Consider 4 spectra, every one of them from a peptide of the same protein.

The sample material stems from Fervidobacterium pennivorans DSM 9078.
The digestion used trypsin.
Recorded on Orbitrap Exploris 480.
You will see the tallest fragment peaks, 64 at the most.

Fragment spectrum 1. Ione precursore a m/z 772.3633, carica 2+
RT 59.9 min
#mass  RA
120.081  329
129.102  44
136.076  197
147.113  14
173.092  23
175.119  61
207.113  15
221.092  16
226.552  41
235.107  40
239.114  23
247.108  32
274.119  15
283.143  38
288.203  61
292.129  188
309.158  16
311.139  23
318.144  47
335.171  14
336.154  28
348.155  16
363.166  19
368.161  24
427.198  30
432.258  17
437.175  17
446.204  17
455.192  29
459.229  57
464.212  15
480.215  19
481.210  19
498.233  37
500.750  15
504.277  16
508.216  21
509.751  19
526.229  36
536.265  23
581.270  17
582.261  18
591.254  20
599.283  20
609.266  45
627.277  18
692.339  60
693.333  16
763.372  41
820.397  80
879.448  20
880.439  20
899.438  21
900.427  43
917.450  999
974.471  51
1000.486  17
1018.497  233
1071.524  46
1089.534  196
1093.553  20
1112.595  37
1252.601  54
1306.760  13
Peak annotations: 175.119 [y1 +R], 288.203 [y2 +I], 504.277 [y4 +SE], 692.339 [y6 +GM], 763.372 [y7 +A], 820.397 [y8 +G], 917.450 [y9 +P], 459.229 [y9²⁺], 1018.497 [y10 +T], 509.751 [y10²⁺], 1089.534 [y11 +A], 1252.601 [y12 +Y], 292.129 [b3 +SGF], 455.192 [b4 +Y], 526.229 [b5 +A], 627.277 [b6 +T], 899.438 [y9-H2O], 900.427 [y9-NH3], 1000.486 [y10-H2O], 500.750 [y10-H2O²⁺], 1071.524 [y11-H2O], 536.265 [y11-H2O²⁺], 274.119 [b3-H2O], 508.216 [b5-H2O], 609.266 [b6-H2O], 427.198 [a4], 498.233 [a5], 599.283 [a6], 173.092 [int AT], 207.113 [int YA-CO], 235.107 [int YA], 283.143 [int FY-CO], 311.139 [int FY], 318.144 [int YAT-H2O], 336.154 [int YAT], 368.161 [int GFY], 120.081 [imm(F)], 136.076 [imm(Y)]
Leading candidate: SGFYATPGAGMSEIR
P(correct): 99%

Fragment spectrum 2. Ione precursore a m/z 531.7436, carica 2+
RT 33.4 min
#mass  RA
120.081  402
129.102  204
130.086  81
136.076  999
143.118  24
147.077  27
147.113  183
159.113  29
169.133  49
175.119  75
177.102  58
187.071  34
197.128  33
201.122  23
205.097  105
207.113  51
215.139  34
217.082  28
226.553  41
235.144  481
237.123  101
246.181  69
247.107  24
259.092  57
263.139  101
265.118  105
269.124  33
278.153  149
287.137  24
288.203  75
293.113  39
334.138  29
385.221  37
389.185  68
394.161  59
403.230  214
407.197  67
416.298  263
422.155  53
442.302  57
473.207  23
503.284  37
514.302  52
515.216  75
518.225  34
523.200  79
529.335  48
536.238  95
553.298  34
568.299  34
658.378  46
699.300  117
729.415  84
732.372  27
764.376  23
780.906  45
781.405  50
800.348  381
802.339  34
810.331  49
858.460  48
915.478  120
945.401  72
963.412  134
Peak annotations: 147.113 [y1 +K], 278.153 [y2 +M], 407.197 [y3 +E], 536.238 [y4 +E], 699.300 [y5 +Y], 800.348 [y6 +T], 963.412 [y7 +Y], 263.139 [b2 +VY], 129.102 [y1-H2O], 130.086 [y1-NH3], 389.185 [y3-H2O], 518.225 [y4-H2O], 945.401 [y7-H2O], 473.207 [y7-H2O²⁺], 235.144 [a2], 237.123 [int YT-CO], 247.107 [int YT-H2O], 259.092 [int EE], 265.118 [int YT], 293.113 [int YE], 394.161 [int TYE], 422.155 [int YEE], 523.200 [int TYEE], 136.076 [imm(Y)]
Leading candidate: VYTYEEMK
P(correct): 99%

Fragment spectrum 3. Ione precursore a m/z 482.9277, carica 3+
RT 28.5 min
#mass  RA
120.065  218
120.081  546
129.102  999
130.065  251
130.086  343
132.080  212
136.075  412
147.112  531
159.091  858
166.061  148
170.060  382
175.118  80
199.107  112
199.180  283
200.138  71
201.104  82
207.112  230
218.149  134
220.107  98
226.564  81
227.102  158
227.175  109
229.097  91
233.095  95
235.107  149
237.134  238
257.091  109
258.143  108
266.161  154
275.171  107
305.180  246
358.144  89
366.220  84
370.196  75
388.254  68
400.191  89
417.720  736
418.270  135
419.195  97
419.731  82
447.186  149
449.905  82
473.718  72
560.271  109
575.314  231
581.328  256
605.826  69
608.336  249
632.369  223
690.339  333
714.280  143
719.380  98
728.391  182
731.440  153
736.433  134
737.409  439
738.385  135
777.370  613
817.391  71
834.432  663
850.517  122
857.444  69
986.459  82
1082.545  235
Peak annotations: 147.112 [y1 +K], 218.149 [y2 +A], 305.180 [y3 +S], 581.328 [y5 +YL], 728.391 [y6 +F], 1082.545 [y10], 605.826 [y11²⁺ +K], 449.905 [y12³⁺ +H], 237.134 [b2 +VH], 719.380 [b7], 129.102 [y1-H2O], 130.086 [y1-NH3], 200.138 [y2-H2O], 120.081 [imm(F)], 136.075 [imm(Y)]
Leading candidate: VHKPEGAFYLSAK
P(correct): 99%

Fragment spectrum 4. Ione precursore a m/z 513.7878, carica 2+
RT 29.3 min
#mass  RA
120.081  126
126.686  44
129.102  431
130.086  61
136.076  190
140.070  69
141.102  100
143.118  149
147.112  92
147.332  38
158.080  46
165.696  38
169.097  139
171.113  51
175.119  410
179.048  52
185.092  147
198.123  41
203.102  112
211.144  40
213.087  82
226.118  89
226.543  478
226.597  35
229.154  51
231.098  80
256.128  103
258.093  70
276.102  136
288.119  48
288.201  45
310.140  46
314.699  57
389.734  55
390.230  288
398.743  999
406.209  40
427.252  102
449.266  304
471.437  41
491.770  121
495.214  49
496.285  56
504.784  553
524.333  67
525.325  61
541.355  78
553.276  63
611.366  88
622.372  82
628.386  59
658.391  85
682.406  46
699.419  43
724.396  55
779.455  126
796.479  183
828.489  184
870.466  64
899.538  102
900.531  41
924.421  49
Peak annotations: 175.119 [y1 +R], 541.355 [y4 +PIR], 628.386 [y5 +S], 314.699 [y5²⁺], 699.419 [y6 +A], 796.479 [y7 +P], 398.743 [y7²⁺], 449.266 [y8²⁺ +T], 231.098 [b2 +ET], 524.333 [y4-NH3], 611.366 [y5-NH3], 682.406 [y6-NH3], 779.455 [y7-NH3], 389.734 [y7-H2O²⁺], 390.230 [y7-NH3²⁺], 213.087 [b2-H2O], 310.140 [b3-H2O], 203.102 [a2], 504.784 [parent-H2O²⁺], 141.102 [int PA-CO], 169.097 [int PA], 185.092 [int SP], 211.144 [int PI], 256.128 [int PAS]
Leading candidate: ETPASPIRR
P(correct): 99%

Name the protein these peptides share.
Aminotransferase (Ferpe_1560, H9UDN4).

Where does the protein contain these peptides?
ETPASPIRR (11-19), VYTYEEMK (180-187), VHKPEGAFYLSAK (315-327), SGFYATPGAGMSEIR (357-371).

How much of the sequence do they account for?
45 out of 399 residues (11%).